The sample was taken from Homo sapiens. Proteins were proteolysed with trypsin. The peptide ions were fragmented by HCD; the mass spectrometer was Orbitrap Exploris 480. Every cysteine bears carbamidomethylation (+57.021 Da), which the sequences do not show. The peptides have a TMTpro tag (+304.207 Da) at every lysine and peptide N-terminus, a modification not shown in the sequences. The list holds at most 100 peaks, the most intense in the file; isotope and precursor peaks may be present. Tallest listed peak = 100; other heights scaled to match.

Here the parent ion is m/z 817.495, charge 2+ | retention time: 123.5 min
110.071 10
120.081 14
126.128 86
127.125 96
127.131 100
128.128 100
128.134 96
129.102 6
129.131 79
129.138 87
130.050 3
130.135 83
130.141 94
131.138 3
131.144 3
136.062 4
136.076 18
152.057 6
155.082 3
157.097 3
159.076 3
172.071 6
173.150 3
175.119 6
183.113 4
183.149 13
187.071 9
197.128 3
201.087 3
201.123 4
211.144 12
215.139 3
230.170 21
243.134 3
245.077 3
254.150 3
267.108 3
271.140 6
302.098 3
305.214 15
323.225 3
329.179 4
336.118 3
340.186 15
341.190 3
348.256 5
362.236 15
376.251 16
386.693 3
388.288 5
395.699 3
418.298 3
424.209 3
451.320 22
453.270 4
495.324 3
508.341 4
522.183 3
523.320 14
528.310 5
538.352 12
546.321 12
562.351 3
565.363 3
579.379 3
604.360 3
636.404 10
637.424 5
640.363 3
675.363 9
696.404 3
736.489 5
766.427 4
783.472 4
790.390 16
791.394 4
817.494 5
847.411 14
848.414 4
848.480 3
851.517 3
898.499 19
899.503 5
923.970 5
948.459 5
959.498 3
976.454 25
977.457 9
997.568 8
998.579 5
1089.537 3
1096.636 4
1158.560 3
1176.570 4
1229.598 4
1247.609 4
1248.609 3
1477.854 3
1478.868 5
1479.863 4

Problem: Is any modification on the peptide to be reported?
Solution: No.

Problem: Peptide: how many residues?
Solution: 9 residues in total.

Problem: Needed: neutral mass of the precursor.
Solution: That works out to 1632.975 Da: (m/z − 1.00728) × 2.

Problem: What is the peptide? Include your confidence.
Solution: AFLFDVVSK (confidence 0.99)

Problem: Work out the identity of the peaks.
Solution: imm. F = 120.081, reporter = 126.128, reporter = 127.125, reporter = 127.131, reporter = 128.128, reporter = 128.134, reporter = 129.131, reporter = 129.138, reporter = 130.135, reporter = 130.141, reporter = 131.138, reporter = 131.144, whole tag = 305.214, a1 = 348.256, b1 = 376.251, y1 = 451.320, a2 = 495.324, b2 = 523.320, y2 = 538.352, b3 = 636.404, y3 = 637.424, y4 = 736.489, b4 = 783.472, prec++ = 817.494, y5 = 851.517, b5 = 898.499, b5 iso1 = 899.503, b6 = 997.568, b6 iso1 = 998.579, b7 = 1096.636

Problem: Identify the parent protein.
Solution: Ras-related GTP-binding protein C (RRAGC, Q9HB90), residues 259 to 267; the same sequence is also encoded elsewhere (other genes: 1).

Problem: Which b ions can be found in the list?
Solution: b1, b2, b3, b4, b5, b6 and b7.

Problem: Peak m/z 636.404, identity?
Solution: Peak at m/z 636.404, assigned b3: the first 3 residues (AFL), charge 1+.

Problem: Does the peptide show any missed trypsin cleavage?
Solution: No.